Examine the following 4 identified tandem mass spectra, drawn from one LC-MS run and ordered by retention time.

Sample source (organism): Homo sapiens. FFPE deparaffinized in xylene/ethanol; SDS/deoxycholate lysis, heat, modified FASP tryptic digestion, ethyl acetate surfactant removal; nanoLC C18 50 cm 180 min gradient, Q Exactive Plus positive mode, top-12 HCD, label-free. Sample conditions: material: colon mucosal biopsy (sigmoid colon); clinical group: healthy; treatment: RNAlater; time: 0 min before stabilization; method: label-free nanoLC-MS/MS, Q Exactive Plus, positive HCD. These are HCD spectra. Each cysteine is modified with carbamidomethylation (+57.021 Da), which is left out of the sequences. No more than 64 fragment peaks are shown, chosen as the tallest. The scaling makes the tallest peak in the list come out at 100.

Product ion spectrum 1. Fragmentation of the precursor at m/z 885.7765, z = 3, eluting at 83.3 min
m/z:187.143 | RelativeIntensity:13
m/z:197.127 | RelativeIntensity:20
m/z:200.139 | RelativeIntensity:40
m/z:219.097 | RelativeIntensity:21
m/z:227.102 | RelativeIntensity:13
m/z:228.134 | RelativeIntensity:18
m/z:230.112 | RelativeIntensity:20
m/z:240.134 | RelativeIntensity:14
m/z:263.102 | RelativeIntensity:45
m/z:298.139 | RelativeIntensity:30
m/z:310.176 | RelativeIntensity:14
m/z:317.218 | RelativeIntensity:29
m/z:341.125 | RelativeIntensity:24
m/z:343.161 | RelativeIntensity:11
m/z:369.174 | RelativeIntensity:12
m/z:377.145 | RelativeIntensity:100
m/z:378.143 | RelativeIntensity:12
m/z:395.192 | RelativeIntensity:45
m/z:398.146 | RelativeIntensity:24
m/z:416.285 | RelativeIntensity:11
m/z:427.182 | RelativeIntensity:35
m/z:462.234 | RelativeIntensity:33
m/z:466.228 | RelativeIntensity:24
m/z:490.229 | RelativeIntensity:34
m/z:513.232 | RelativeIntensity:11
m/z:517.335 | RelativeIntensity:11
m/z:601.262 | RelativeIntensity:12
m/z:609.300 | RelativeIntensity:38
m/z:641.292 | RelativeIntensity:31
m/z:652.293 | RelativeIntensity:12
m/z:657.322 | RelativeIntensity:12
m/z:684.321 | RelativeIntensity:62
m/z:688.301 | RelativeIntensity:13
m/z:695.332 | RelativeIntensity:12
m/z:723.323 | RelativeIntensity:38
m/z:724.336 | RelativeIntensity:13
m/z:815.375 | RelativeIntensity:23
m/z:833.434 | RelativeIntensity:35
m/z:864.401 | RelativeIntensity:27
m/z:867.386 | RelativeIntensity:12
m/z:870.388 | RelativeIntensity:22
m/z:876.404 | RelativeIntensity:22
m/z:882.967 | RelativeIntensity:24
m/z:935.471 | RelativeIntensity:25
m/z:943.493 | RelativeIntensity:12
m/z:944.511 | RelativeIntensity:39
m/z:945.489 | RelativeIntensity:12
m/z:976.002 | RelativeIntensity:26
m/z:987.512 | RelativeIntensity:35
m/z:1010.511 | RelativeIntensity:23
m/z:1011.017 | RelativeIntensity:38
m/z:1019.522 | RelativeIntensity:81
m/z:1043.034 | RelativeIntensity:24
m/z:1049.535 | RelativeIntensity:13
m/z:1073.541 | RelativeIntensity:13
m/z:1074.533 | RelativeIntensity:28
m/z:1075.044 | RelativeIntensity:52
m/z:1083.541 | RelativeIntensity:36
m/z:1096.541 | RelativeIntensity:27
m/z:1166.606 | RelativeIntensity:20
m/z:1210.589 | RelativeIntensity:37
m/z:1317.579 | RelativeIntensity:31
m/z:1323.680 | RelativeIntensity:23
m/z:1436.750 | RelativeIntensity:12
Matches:
* FDNLQSGEVTQLLNTM(+15.99)GHHTVGLK (99%)
Theoretical neutral mass: 2654.3122 Da; Protein match: Neuroblast differentiation-associated protein AHNAK (AHNAK, Q09666); Location: 62-85
Matched peaks: b3 377.145, y19++ 1019.522, y20-NH3++ 1075.044, b2 263.102, int NL-CO 200.139, y19-NH3++ 1011.017, y11 1210.589, y20++ 1083.541, y15++ 833.434, y19-CH4SO++ 987.512, b4 490.229, a4 462.234, y3 317.218, y20-H2O++ 1074.533, y10 1096.541, y18++ 976.002, y16++ 882.967, y12 1323.680, y19-H2O++ 1010.511, int TQ 230.112, int NL 228.134, b6-NH3 688.301, y13 1436.750, b5-NH3 601.262, int DNL 343.161, y4 416.285, y5 517.335

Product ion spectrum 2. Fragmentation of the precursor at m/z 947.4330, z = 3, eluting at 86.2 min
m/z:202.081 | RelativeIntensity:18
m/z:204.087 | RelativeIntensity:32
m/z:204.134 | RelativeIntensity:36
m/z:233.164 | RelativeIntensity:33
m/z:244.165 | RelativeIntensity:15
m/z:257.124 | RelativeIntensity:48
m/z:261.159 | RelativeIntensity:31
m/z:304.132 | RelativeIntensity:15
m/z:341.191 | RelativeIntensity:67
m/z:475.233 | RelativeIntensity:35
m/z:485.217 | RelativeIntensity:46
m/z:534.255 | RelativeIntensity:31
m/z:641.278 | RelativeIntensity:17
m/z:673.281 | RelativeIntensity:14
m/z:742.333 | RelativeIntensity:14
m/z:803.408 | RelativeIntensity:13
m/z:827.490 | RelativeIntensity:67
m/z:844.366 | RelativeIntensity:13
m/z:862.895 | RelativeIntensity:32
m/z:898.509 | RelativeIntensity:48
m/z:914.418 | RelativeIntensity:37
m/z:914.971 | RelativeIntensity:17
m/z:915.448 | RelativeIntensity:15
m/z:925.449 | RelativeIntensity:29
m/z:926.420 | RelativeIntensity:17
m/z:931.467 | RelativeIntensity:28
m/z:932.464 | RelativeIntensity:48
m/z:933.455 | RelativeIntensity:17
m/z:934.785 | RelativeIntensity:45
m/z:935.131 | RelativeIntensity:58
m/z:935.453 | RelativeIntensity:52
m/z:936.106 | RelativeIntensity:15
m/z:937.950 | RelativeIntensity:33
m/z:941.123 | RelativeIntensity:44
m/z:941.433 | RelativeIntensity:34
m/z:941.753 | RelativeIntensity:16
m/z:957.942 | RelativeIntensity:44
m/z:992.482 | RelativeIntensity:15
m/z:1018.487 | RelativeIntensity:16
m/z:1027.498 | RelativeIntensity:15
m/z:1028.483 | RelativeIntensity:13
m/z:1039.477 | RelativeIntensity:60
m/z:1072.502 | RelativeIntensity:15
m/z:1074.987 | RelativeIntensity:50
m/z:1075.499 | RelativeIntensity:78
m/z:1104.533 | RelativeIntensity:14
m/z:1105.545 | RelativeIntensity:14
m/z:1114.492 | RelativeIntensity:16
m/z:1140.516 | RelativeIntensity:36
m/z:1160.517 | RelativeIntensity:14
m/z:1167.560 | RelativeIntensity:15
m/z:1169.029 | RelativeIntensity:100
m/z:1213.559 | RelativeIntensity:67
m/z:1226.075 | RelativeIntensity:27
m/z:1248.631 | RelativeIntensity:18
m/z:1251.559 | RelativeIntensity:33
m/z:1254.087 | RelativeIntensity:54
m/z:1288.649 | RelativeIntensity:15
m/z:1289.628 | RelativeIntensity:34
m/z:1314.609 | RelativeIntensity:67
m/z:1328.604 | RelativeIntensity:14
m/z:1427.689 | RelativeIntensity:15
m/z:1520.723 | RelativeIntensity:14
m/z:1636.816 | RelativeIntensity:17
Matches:
* GSGMGLGMAYSNCQHDFQAPYLLHGK selected as M+1 (90%)
Theoretical neutral mass: 2838.2676 Da; Protein match: MICOS complex subunit MIC10 (MICOS10, Q5TGZ0); Location: 46-71
Matched peaks: y20++ 1169.029, y3 341.191, y17++ 1039.477, y22++ 1254.087, y18++ 1074.987, y8 898.509, b6-H2O 485.217, y16++ 957.942, y15++ 914.418, y19++ 1140.516, y2 204.134, precursor-NH3+++ 941.433, b3 202.081, y11 1288.649, b8-H2O 673.281, y20-NH3++ 1160.517

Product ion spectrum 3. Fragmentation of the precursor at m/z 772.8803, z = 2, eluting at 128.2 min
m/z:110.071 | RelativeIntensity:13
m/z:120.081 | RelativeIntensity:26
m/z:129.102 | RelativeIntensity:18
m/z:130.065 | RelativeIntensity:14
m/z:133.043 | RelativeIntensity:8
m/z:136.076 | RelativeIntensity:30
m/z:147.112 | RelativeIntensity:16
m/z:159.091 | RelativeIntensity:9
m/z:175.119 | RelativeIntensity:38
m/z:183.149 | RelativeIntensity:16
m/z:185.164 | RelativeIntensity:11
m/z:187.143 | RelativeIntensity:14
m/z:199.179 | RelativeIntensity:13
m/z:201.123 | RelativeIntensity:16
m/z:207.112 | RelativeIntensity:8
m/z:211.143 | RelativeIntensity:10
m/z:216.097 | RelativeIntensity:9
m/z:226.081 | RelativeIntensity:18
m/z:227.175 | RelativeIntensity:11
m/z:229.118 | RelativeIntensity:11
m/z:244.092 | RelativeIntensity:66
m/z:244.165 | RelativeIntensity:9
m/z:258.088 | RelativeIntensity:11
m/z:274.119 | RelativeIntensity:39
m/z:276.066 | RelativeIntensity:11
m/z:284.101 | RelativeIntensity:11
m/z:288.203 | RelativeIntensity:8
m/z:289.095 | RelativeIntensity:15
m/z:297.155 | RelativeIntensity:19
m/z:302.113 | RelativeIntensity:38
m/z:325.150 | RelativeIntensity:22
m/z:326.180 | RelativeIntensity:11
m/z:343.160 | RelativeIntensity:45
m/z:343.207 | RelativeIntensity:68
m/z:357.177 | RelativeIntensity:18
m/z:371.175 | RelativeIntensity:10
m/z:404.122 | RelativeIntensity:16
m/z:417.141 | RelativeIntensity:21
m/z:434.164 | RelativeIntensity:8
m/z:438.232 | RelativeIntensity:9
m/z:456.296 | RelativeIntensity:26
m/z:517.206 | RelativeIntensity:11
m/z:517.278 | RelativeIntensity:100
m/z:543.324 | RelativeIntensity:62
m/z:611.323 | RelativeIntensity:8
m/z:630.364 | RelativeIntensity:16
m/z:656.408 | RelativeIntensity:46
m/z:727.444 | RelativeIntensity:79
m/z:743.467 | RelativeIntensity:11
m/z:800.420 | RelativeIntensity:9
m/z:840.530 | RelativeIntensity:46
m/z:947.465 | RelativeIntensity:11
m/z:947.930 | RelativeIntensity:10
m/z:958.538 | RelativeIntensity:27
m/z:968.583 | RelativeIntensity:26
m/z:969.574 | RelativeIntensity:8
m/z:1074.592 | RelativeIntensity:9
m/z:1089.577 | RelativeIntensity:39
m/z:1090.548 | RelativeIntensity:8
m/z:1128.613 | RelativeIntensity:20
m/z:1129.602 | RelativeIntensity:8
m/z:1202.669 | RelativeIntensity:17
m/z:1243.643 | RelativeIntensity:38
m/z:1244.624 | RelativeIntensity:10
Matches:
* DWDCQLALSLPAR (99%)
Theoretical neutral mass: 1543.7453 Da; Protein match: IgGFc-binding protein (FCGBP, Q9Y6R7); Location: 590-602
Matched peaks: y7 727.444, y3 343.207, y5 543.324, y8 840.530, y6 656.408, a2 274.119, y11 1243.643, y1 175.119, b2 302.113, y4 456.296, y9 968.583, b3 417.141, y10 1128.613, int LP-CO 183.149, int DCQ 404.122, int LS 201.123, int CQ 289.095, int DC 276.066, y3-NH3 326.180, int DCQL 517.206, b2-H2O 284.101, int LP 211.143, imm(W) 159.091, imm(C(cam)) 133.043

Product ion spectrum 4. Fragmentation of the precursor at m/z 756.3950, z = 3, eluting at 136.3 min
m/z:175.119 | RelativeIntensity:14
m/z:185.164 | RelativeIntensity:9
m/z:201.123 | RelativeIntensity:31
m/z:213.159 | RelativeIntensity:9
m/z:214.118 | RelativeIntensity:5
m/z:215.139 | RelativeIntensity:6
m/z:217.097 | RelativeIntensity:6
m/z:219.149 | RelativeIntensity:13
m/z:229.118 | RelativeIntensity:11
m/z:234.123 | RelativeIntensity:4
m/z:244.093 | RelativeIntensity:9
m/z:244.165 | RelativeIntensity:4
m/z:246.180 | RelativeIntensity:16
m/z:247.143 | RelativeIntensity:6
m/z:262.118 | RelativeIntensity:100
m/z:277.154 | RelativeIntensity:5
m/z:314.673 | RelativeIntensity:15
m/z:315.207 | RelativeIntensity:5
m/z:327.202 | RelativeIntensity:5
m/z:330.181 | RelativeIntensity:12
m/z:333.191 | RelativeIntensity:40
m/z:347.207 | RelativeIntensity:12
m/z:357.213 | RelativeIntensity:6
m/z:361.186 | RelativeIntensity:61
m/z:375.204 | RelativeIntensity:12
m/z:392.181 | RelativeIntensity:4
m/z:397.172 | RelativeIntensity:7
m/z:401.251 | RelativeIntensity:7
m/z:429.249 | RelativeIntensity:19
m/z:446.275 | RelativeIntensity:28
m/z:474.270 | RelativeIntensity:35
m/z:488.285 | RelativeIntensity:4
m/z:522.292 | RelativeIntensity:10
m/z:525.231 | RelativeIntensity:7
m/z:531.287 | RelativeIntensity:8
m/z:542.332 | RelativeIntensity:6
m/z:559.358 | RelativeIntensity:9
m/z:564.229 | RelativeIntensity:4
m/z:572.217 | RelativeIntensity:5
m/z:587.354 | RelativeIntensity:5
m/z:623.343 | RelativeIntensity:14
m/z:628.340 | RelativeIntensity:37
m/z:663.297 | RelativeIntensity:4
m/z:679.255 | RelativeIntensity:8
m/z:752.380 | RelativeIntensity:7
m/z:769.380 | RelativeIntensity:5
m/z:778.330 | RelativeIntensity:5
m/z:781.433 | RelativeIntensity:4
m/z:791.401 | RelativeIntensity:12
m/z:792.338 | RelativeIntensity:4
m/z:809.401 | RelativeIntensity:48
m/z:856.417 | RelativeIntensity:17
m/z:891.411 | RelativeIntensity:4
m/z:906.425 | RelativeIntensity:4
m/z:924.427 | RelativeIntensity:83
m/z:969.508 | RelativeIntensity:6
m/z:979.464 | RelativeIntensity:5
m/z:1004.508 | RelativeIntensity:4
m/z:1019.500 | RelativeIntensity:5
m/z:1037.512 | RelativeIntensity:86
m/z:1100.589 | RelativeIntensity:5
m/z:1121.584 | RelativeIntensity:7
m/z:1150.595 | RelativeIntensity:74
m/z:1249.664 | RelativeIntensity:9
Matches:
* GDVKGNGKGGFVLLDGETFEVK selected as M+1 (85%)
Theoretical neutral mass: 2265.1641 Da; Protein match: Methanethiol oxidase (SELENBP1, Q13228); Location: 153-174
Matched peaks: int GGF 262.118, y9 1037.512, y8 924.427, y10 1150.595, int GGFV 361.186, y7 809.401, y2 246.180, y5 623.343, y4 522.292, y11 1249.664, y6 752.380, y3-H2O 357.213, y9-H2O 1019.500, y8-H2O 906.425